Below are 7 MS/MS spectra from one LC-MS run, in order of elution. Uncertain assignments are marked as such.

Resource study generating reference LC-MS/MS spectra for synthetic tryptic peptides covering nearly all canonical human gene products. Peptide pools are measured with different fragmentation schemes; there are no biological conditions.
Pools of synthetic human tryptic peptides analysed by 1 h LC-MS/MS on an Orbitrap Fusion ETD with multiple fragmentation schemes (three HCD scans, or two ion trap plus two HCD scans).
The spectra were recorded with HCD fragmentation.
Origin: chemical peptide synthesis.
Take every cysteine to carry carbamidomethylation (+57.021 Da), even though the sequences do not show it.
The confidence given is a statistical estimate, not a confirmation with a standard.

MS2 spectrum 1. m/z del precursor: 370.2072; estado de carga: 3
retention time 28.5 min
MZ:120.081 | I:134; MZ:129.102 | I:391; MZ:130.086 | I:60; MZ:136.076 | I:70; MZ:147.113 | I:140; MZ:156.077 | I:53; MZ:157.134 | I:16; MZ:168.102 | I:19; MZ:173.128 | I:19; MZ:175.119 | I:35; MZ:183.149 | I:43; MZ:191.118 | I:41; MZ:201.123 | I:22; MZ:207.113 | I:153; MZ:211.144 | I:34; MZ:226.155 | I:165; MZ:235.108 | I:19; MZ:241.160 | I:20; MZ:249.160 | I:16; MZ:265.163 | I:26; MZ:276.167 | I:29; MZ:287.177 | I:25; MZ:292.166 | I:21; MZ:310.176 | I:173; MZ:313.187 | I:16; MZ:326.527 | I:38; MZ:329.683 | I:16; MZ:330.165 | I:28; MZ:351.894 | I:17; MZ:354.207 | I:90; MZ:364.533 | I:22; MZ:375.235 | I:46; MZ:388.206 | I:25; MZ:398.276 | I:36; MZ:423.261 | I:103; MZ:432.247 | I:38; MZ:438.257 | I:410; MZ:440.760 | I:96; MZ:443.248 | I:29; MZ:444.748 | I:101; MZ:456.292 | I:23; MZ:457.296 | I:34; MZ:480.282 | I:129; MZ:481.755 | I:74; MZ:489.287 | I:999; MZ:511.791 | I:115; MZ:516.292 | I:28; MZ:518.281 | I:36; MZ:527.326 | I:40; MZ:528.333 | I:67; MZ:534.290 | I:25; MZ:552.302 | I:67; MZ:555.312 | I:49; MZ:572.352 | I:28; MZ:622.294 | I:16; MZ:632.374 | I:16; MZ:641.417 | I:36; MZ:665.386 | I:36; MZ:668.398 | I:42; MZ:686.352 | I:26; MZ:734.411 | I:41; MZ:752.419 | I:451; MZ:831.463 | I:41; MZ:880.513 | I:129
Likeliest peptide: MPKSLEIYK
Estimated confidence: 0.99
Peak identities:
| m/z | ion |
|---|---|
| 489.287 | y8^2+ |
| 752.419 | y6 |
| 129.102 | y1-H2O |
| 310.176 | y2 |
| 226.155 | int. PK |
| 147.113 | y1 |
| 480.282 | y8-H2O^2+ |
| 880.513 | y7 |
| 423.261 | y3 |
| 440.760 | y7^2+ |
| 481.755 | b8^2+ |
| 136.076 | immonium Y |
| 552.302 | y4 |
| 130.086 | y1-NH3 |
| 555.312 | int. PKSLE |
| 668.398 | int. PKSLEI |
| 734.411 | y6-H2O |
| 326.527 | y8^3+ |
| 432.247 | y7-NH3^2+ |
| 665.386 | y5 |
| 443.248 | int. SLEI |
| 330.165 | int. SLE |
| 686.352 | b6 |
| 534.290 | y4-H2O |
| 364.533 | prec-NH3^3+ |
| 201.123 | int. SL |
| 292.166 | y2-H2O |
| 173.128 | int. SL-CO |
| 313.187 | int. PKS |

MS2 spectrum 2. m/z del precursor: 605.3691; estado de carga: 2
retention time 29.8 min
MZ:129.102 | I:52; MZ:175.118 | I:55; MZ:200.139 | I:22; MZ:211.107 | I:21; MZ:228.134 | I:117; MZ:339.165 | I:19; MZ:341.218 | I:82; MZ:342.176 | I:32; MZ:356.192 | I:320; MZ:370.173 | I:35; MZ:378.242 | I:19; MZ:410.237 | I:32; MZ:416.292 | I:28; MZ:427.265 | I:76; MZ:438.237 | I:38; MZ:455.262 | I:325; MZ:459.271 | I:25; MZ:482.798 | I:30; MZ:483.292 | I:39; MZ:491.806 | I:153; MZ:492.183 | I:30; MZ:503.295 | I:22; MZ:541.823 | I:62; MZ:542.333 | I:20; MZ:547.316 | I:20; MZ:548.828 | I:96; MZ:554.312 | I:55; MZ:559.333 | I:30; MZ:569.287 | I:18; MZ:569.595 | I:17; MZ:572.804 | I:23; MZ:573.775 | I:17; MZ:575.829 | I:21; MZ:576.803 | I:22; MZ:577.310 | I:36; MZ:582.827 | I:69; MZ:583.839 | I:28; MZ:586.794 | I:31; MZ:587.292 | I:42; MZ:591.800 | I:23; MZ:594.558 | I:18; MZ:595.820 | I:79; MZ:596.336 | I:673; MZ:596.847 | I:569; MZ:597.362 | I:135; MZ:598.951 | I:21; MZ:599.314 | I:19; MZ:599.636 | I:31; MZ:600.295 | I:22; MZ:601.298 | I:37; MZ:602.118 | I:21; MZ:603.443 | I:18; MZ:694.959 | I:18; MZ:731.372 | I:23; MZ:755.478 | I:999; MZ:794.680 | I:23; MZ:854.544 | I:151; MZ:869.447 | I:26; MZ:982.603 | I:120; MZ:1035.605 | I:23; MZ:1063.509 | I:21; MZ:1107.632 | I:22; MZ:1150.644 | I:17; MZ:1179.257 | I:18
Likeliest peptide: LNQVPLELKR
Estimated confidence: 0.99
Peak identities:
| m/z | ion |
|---|---|
| 755.478 | y6 |
| 455.262 | b4 |
| 356.192 | b3 |
| 491.806 | y8^2+ |
| 854.544 | y7 |
| 982.603 | y8 |
| 228.134 | b2 |
| 548.828 | y9^2+ |
| 427.265 | a4 |
| 175.118 | y1 |
| 483.292 | y8-NH3^2+ |
| 438.237 | b4-NH3 |
| 342.176 | int. NQV |
| 482.798 | y8-H2O^2+ |
| 200.139 | a2 |
| 211.107 | b2-NH3 |
| 339.165 | b3-NH3 |
| 378.242 | y6^2+ |

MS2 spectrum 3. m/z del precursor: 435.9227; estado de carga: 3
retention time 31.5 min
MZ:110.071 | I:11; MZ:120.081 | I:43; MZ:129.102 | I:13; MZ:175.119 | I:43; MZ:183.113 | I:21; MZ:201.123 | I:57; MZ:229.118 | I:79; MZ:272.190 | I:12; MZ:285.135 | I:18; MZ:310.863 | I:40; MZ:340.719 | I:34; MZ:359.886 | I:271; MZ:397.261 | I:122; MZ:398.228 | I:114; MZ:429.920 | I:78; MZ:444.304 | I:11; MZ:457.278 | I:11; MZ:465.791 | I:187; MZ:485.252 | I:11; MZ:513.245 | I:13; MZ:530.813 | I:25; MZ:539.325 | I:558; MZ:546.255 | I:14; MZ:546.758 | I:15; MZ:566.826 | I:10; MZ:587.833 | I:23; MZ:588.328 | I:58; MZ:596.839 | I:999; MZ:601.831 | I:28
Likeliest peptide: IDFHLHVLRR
Estimated confidence: 0.99
Peak identities:
| m/z | ion |
|---|---|
| 596.839 | y9^2+ |
| 539.325 | y8^2+ |
| 359.886 | y8^3+ |
| 465.791 | y7^2+ |
| 397.261 | y6^2+ |
| 398.228 | y9^3+ |
| 229.118 | b2 |
| 429.920 | prec-H2O^3+ |
| 588.328 | y9-NH3^2+ |
| 201.123 | a2 |
| 120.081 | immonium F |
| 175.119 | y1 |
| 310.863 | y7^3+ |
| 340.719 | y5^2+ |
| 530.813 | y8-NH3^2+ |
| 587.833 | y9-H2O^2+ |
| 285.135 | int. FH |
| 513.245 | b4 |
| 272.190 | y4^2+ |
| 457.278 | y7-NH3^2+ |
| 485.252 | a4 |
| 444.304 | y3 |
| 110.071 | immonium H |

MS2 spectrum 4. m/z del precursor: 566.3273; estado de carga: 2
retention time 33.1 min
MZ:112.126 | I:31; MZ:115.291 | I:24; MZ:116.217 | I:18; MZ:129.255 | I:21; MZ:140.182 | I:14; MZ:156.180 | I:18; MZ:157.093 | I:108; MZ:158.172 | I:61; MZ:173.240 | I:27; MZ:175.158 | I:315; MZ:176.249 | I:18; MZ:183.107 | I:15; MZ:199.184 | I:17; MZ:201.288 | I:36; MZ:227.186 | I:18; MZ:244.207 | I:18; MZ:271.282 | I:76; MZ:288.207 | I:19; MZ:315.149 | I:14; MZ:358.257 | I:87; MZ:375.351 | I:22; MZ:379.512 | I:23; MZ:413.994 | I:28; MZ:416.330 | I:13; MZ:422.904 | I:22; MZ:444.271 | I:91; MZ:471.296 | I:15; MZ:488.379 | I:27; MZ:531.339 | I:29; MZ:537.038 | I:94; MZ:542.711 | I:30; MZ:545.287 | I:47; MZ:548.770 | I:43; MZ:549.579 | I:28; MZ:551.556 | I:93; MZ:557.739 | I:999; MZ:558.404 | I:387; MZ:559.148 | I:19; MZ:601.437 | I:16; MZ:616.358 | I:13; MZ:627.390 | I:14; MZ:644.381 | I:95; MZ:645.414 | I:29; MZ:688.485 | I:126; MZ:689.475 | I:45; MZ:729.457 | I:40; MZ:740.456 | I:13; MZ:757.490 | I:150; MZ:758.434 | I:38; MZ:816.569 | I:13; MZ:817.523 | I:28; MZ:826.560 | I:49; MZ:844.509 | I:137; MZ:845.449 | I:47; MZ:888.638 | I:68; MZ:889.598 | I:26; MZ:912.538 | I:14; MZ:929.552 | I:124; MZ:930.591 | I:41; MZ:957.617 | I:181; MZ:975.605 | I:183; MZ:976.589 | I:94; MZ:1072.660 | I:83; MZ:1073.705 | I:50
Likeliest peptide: none found

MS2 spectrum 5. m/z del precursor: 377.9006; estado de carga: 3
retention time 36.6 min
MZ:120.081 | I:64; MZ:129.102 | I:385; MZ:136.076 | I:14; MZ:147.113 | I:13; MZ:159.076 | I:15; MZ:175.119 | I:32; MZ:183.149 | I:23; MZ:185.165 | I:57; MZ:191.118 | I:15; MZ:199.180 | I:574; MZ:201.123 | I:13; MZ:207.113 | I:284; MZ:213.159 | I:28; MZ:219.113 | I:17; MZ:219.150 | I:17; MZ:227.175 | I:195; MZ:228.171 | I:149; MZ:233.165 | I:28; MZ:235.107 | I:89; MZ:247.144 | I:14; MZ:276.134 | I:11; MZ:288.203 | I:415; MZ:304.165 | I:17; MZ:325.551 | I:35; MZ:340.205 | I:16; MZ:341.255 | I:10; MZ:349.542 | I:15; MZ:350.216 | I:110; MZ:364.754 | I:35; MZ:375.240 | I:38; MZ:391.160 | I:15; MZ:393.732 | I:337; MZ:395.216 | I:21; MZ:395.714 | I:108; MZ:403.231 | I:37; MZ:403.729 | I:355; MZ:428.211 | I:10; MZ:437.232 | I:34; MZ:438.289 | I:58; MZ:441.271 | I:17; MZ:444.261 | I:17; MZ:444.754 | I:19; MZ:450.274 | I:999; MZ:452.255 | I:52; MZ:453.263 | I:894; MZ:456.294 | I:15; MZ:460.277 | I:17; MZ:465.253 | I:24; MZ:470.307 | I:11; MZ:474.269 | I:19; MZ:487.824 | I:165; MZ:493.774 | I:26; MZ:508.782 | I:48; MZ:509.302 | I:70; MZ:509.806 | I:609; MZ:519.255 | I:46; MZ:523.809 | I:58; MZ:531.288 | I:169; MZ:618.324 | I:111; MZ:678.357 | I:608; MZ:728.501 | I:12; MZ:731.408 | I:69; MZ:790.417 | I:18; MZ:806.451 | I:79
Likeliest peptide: LLVKFGADIR
Estimated confidence: 0.99
Peak identities:
| m/z | ion |
|---|---|
| 453.263 | y8^2+ |
| 509.806 | y9^2+ |
| 678.357 | y6 |
| 199.180 | a2 |
| 288.203 | y2 |
| 403.729 | y7^2+ |
| 227.175 | b2 |
| 531.288 | y5 |
| 228.171 | int. VK |
| 806.451 | y7 |
| 120.081 | immonium F |
| 185.165 | int. LV-CO |
| 375.240 | int. VKF |
| 403.231 | y3 |
| 175.119 | y1 |
| 213.159 | int. LV |
| 395.216 | y7-NH3^2+ |
| 474.269 | y4 |
| 444.754 | y8-NH3^2+ |
| 444.261 | y8-H2O^2+ |
| 340.205 | y9^3+ |
| 391.160 | int. FGAD |
| 276.134 | int. FGA |
| 341.255 | int. LVK |

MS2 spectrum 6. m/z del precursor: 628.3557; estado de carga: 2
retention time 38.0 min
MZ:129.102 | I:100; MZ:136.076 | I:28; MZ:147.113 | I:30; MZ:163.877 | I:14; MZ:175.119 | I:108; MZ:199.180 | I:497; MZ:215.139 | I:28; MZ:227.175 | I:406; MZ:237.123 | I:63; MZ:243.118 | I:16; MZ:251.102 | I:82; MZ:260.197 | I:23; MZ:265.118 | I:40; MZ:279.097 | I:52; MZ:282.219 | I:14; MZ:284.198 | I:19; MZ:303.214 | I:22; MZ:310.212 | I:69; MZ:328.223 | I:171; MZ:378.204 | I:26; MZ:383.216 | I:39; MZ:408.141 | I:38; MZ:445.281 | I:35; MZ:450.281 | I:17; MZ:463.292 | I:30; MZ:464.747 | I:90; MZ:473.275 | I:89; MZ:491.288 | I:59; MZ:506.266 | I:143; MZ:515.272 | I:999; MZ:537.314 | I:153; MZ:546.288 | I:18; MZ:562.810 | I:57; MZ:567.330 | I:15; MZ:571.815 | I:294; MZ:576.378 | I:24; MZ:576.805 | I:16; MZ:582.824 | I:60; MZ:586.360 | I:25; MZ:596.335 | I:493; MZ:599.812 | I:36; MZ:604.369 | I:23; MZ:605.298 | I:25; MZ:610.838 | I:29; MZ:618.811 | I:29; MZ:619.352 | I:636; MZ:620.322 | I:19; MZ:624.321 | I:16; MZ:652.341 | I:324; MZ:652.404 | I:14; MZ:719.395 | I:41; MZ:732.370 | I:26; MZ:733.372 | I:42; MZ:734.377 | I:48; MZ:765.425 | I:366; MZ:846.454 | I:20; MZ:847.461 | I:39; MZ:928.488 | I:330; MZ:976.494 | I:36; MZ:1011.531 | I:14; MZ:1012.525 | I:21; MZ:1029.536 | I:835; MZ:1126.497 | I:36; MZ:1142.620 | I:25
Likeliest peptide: LLTYLDSFKR
Estimated confidence: 0.99
Peak identities:
| m/z | ion |
|---|---|
| 515.272 | y8^2+ |
| 1029.536 | y8 |
| 619.352 | prec-H2O^2+ |
| 199.180 | a2 |
| 227.175 | b2 |
| 765.425 | y6 |
| 928.488 | y7 |
| 652.341 | y5 |
| 571.815 | y9^2+ |
| 328.223 | b3 |
| 537.314 | y4 |
| 506.266 | y8-H2O^2+ |
| 175.119 | y1 |
| 464.747 | y7^2+ |
| 473.275 | b4-H2O |
| 310.212 | b3-H2O |
| 237.123 | int. TY-CO |
| 491.288 | b4 |
| 562.810 | y9-H2O^2+ |
| 719.395 | b6 |
| 265.118 | int. TY |
| 383.216 | y6^2+ |
| 463.292 | a4 |
| 136.076 | immonium Y |
| 215.139 | int. LT |
| 378.204 | int. LTY |
| 1142.620 | y9 |
| 586.360 | b5-H2O |
| 576.378 | a5 |
| 604.369 | b5 |
| 303.214 | y2 |
| 450.281 | y3 |
| 1011.531 | y8-H2O |

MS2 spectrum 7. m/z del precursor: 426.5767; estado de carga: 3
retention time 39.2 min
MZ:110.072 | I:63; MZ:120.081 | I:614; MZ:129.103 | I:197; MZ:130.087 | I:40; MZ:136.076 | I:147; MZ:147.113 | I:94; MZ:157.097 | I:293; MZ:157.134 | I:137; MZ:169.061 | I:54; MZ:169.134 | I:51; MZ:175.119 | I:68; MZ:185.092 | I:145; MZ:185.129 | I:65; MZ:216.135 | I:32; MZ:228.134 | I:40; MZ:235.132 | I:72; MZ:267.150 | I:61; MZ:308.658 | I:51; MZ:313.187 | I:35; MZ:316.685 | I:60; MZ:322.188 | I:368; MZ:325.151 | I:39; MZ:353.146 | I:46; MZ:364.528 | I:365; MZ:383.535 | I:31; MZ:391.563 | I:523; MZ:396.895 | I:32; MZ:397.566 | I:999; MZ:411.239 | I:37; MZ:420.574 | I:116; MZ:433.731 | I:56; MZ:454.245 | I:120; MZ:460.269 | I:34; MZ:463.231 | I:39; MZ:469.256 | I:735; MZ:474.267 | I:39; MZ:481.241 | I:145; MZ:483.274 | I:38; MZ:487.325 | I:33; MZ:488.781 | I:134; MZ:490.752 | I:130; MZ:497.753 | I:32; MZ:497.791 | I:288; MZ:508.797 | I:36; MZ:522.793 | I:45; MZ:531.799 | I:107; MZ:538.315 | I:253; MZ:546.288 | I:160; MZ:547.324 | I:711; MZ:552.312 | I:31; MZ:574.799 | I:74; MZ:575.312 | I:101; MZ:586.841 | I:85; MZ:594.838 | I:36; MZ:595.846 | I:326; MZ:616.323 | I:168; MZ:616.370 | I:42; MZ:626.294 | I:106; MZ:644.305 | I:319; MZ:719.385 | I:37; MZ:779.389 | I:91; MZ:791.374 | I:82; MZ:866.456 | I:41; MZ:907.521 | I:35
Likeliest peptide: SPVFRIFFHK
Estimated confidence: 0.90
Peak identities:
| m/z | ion |
|---|---|
| 397.566 | y9^3+ |
| 547.324 | y8^2+ |
| 120.081 | immonium F |
| 595.846 | y9^2+ |
| 157.097 | a2 |
| 497.791 | y7^2+ |
| 129.103 | y1-H2O |
| 185.092 | b2 |
| 420.574 | prec-H2O^3+ |
| 147.113 | y1 |
| 110.072 | immonium H |
| 130.087 | y1-NH3 |